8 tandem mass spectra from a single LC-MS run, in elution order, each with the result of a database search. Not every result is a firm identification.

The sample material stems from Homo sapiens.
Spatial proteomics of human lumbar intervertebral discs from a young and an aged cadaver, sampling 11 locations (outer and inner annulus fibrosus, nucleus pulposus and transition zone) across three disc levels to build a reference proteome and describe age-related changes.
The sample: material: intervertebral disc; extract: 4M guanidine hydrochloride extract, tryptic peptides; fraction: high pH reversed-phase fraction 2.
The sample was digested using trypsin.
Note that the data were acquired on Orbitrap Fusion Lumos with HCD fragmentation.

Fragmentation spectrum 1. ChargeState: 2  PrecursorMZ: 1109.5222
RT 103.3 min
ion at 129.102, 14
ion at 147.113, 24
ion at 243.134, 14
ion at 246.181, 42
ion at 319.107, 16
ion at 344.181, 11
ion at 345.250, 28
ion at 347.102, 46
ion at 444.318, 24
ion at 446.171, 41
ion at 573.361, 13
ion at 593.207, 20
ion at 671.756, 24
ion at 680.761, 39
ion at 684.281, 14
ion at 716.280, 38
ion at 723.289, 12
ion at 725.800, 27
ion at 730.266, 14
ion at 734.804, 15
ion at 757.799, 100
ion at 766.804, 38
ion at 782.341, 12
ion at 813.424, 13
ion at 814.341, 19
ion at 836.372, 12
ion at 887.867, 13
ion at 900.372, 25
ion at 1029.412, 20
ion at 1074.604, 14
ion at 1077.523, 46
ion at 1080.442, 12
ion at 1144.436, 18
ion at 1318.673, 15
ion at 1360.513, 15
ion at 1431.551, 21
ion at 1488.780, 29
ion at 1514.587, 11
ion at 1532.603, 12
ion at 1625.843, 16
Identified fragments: 147.113: y(1) +K, 246.181: y(2) +V, 345.250: y(3) +V, 444.318: y(4) +V, 573.361: y(5) +E, 1074.604: y(10), 1318.673: y(12) +ED, 1488.780: y(14) +GI, 1625.843: y(15) +H, 813.424: y(15)++, 347.102: b(2) +[Carbamidomethyl]-C[Carbamidomethyl]E, 446.171: b(3) +V, 593.207: b(4) +M[Oxidation], 730.266: b(5) +H, 900.372: b(7) +GI, 1029.412: b(8) +E, 1144.436: b(9) +D, 1360.513: b(11) +SE, 680.761: b(11)++, 1431.551: b(12) +A, 716.280: b(12)++, 1532.603: b(13) +T, 766.804: b(13)++, 887.867: b(15)++ +LE, 129.102: y(1)-H2O, 723.289: b(6)-CH4SO, 836.372: b(7)-CH4SO, 1080.442: b(9)-CH4SO, 671.756: b(11)-H2O++, 1514.587: b(13)-H2O, 757.799: b(13)-H2O++, 814.341: b(14)-H2O++, 319.107: a(2), 1077.523: precursor-CH4SO++, 243.134: internal IE, 344.181: internal TLE
Proposed peptides:
1. [Carbamidomethyl]-C[Carbamidomethyl]EVM[Oxidation]HGIEDSEATLEVVVK [low]
2. C[Carbamidomethyl]E[Carbamidomethyl]VM[Oxidation]HGIEDSEATLEVVVK [very low]
The peaks do not settle the modification site.
Observed mass: 2217.030 Da

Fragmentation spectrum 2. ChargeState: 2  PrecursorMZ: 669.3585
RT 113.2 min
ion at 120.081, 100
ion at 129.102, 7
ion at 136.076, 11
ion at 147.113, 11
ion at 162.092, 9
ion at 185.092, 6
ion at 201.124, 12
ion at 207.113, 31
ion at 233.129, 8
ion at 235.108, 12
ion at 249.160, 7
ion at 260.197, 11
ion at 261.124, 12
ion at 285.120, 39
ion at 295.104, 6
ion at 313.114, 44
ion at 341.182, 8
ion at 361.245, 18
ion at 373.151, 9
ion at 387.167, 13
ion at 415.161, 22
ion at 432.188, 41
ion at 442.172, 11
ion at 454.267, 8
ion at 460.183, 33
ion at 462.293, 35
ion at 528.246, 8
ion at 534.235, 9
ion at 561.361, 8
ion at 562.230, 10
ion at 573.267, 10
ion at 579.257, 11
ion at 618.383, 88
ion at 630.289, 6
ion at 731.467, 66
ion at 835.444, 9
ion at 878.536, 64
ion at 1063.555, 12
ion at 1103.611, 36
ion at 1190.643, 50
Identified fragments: 147.113: y(1) +K, 260.197: y(2) +L, 361.245: y(3) +T, 462.293: y(4) +T, 561.361: y(5) +V, 618.383: y(6) +G, 731.467: y(7) +L, 878.536: y(8) +F, 1103.611: y(11) +D[Dehydrated]GA, 1190.643: y(12) +S, 235.108: b(2) +FS, 460.183: b(5) +D[Dehydrated]GA, 129.102: y(1)-H2O, 442.172: b(5)-H2O, 207.113: a(2), 432.188: a(5), 201.124: internal VT, 313.114: internal SD[Dehydrated]GA, 373.151: internal D[Dehydrated]GAF, 120.081: Imm-F
Proposed peptides:
1. FSD[Dehydrated]GAFLGVTTLK [fairly high]
Calculated monoisotopic mass: 1336.7027 Da
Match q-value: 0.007
Protein: Chondroadherin (CHAD, O15335)
Observed mass: 1336.702 Da

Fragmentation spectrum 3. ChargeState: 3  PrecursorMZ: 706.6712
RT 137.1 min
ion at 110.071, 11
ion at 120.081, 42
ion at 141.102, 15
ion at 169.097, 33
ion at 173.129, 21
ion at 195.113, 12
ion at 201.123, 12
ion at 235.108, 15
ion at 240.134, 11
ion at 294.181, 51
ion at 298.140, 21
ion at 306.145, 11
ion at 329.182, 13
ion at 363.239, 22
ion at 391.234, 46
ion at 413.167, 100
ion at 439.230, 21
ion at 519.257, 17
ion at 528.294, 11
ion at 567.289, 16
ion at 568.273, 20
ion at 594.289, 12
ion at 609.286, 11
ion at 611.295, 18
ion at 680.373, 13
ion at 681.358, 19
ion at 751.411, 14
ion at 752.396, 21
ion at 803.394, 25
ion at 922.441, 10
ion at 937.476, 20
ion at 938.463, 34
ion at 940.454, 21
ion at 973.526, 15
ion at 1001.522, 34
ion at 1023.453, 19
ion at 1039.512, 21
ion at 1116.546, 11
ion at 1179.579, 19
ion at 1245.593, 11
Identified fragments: 439.230: y(3) +YTR, 568.273: y(4) +Q[Deamidated], 681.358: y(5) +L, 752.396: y(6) +A, 938.463: y(8) +GE, 1039.512: y(9) +T, 201.123: b(2) +SL, 329.182: b(3) +Q, 173.129: a(2), 306.145: internal GTF, 120.081: Imm-F
Proposed peptides:
1. SLQWMAGGTFTGEALQ[Deamidated]YTR [medium]
Observed mass: 2116.992 Da

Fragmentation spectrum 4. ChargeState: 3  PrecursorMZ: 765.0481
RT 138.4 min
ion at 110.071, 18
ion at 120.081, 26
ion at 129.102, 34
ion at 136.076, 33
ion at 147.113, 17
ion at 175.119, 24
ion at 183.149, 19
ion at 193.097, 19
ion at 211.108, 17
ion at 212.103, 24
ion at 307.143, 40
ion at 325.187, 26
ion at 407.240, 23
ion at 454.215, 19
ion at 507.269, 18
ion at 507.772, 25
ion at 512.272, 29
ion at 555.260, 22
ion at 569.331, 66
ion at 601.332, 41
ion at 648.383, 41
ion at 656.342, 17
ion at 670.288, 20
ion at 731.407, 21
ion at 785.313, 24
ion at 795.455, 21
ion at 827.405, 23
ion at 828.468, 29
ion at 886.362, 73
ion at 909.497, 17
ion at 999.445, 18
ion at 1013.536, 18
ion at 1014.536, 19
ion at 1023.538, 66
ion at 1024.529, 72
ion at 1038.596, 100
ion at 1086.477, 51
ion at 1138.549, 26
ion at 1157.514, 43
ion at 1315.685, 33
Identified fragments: 147.113: y(1) +K, 307.143: y(2) +C[Carbamidomethyl], 454.215: y(3) +F, 555.260: y(4) +T, 670.288: y(5) +D, 785.313: y(6) +D, 886.362: y(7) +T, 999.445: y(8) +I, 1086.477: y(9) +S, 1157.514: y(10) +A, 407.240: b(3) +VIH[Carbamidomethyl], 648.383: b(5) +LQ, 795.455: b(6) +F, 909.497: b(7) +N, 1023.538: b(8) +N, 512.272: b(8)++, 129.102: y(1)-H2O, 110.071: Imm-H, 120.081: Imm-F
Proposed peptides:
1. VIH[Carbamidomethyl]LQFNNIASITDDTFC[Carbamidomethyl]K [low]
2. [Carbamidomethyl]-VIHLQFNNIASITDDTFC[Carbamidomethyl]K [very low]
The peaks do not settle the modification site.
Observed mass: 2292.122 Da

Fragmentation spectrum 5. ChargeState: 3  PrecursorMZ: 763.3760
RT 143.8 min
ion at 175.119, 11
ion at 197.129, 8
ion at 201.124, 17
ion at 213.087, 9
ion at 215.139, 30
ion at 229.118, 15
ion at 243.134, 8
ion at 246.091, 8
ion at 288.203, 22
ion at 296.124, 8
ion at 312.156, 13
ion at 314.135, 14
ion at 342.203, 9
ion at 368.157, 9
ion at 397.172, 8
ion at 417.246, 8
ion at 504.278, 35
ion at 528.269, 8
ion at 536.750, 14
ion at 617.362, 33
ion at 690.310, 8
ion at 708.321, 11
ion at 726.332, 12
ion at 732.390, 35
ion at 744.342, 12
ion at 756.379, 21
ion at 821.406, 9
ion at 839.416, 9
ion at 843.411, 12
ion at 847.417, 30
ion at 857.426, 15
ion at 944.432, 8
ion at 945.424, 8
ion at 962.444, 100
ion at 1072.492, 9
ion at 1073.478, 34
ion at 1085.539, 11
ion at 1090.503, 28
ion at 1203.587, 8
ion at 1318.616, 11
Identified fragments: 175.119: y(1) +R, 288.203: y(2) +L, 417.246: y(3) +E, 504.278: y(4) +S, 617.362: y(5) +I, 732.390: y(6) +D, 847.417: y(7) +N[Deamidated], 962.444: y(8) +N[Deamidated], 1090.503: y(9) +Q, 1203.587: y(10) +L, 1318.616: y(11) +D, 243.134: b(2) +EI, 744.342: b(7), 857.426: b(8) +L, 1085.539: b(10) +LD, 944.432: y(8)-H2O, 945.424: y(8)-NH3, 1072.492: y(9)-H2O, 1073.478: y(9)-NH3, 536.750: y(9)-H2O++, 312.156: b(3)-H2O, 726.332: b(7)-H2O, 839.416: b(8)-H2O, 215.139: a(2), 201.124: internal IS, 213.087: internal PD, 229.118: internal LD, 296.124: internal PDT-H2O, 314.135: internal PDT, 342.203: internal LLD, 528.269: internal PDTTL
Proposed peptides:
1. EISPDTTLLDLQN[Deamidated]N[Deamidated]DISELR [high]
Calculated monoisotopic mass: 2287.1067 Da
Protein: Biglycan (BGN, P21810)
Observed mass: 2287.106 Da

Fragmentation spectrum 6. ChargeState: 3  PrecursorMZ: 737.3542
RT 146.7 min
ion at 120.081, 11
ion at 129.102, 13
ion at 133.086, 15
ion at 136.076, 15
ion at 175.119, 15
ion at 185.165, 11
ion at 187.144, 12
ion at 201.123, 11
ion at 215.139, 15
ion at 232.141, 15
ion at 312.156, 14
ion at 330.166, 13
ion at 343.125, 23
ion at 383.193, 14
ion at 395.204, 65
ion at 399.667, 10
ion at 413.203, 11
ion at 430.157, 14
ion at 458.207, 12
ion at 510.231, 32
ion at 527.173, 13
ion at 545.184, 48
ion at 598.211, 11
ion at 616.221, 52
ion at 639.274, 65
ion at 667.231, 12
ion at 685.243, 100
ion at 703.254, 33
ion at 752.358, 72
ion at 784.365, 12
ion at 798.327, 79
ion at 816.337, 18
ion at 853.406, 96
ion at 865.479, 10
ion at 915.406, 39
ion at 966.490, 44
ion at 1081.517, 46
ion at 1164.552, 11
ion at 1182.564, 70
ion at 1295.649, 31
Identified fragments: 175.119: y(1) +R, 232.141: y(2) +G, 395.204: y(3) +Y, 510.231: y(4) +D, 639.274: y(5) +E, 752.358: y(6) +L, 853.406: y(7) +T, 966.490: y(8) +L, 1081.517: y(9) +D, 1182.564: y(10) +T, 1295.649: y(11) +I, 343.125: b(4), 430.157: b(5) +S, 545.184: b(6) +D, 616.221: b(7) +A, 703.254: b(8) +S, 816.337: b(9) +L, 915.406: b(10) +V, 1164.552: y(10)-H2O, 527.173: b(6)-H2O, 598.211: b(7)-H2O, 685.243: b(8)-H2O, 798.327: b(9)-H2O, 187.144: internal IT-CO, 201.123: internal SL, 215.139: internal IT, 312.156: internal ITD-H2O, 330.166: internal ITD, 136.076: Imm-Y
Proposed peptides:
1. [Delta:H(2)C(2)]-GGSDSDASLVITDLTLEDYGR [fairly high]
Calculated monoisotopic mass: 2209.0386 Da
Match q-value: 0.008
Protein: Hyaluronan and proteoglycan link protein 1 (HAPLN1, P10915)
Observed mass: 2209.041 Da

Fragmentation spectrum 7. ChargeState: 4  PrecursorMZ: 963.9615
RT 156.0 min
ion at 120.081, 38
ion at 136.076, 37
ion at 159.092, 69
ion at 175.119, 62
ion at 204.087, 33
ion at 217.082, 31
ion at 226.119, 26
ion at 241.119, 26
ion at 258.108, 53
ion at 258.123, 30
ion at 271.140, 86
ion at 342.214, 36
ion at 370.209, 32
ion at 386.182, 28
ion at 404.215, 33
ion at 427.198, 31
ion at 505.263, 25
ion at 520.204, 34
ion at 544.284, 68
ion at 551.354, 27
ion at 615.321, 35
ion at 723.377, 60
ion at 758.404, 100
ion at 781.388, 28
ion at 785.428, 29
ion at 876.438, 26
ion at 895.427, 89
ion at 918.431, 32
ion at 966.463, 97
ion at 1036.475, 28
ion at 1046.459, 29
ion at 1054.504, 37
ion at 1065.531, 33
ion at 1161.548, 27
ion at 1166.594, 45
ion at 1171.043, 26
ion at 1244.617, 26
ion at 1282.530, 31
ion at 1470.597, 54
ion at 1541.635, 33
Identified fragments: 404.215: y(4), 505.263: y(5) +T, 758.404: y(8) +PGV, 918.431: y(9) +C[Carbamidomethyl], 1171.043: y(21)++, 966.463: y(26)+++, 271.140: b(3) +VGN, 370.209: b(4) +V, 342.214: a(4), 258.108: internal DAA
Proposed peptides:
1. VGNVQELSELSEQVLETLH[Oxidation]DAM[Oxidation]HETLC[Carbamidomethyl]PGVTDAAK [very low]
2. VGNVQELSELSEQVLETLHDAM[Oxidation]H[Oxidation]ETLC[Carbamidomethyl]PGVTDAAK [very low]
The peaks do not settle the modification site.
Observed mass: 3851.817 Da

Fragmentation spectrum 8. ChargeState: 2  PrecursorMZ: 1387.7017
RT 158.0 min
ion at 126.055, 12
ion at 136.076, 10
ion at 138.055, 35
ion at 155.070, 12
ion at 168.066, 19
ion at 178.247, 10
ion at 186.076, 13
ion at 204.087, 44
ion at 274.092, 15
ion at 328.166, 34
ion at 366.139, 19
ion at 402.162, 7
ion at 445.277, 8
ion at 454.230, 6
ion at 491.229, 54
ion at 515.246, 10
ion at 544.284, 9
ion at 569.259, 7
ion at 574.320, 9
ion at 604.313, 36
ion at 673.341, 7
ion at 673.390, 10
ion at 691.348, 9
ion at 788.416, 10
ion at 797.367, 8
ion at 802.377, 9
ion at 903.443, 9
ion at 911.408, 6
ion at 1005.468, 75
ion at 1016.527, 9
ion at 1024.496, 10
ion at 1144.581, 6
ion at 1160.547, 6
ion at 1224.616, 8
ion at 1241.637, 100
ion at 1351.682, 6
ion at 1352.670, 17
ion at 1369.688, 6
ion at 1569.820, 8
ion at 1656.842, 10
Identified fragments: 445.277: y(4), 574.320: y(5) +E, 673.390: y(6) +V, 788.416: y(7) +D, 903.443: y(8) +D, 1016.527: y(9) +L, 1144.581: y(11) +GA, 1241.637: y(12) +P, 1369.688: y(13) +Q, 1569.820: y(15) +SL, 1656.842: y(16) +S, 328.166: b(2) +[Formyl]-WL, 491.229: b(3) +Y, 604.313: b(4) +L, 691.348: b(5) +S, 1005.468: b(8) +ENA, 1224.616: y(12)-NH3, 1351.682: y(13)-H2O, 1352.670: y(13)-NH3, 673.341: b(5)-H2O, 802.377: b(6)-H2O, 402.162: internal SENA, 454.230: internal PGALD, 569.259: internal PGALDD, 136.076: Imm-Y
Proposed peptides:
1. [Formyl]-WLYLSENALSSLQPGALDDVENLAK [fairly high]
Calculated monoisotopic mass: 2773.3810 Da
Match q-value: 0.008
Protein: Chondroadherin (CHAD, O15335)
Observed mass: 2773.389 Da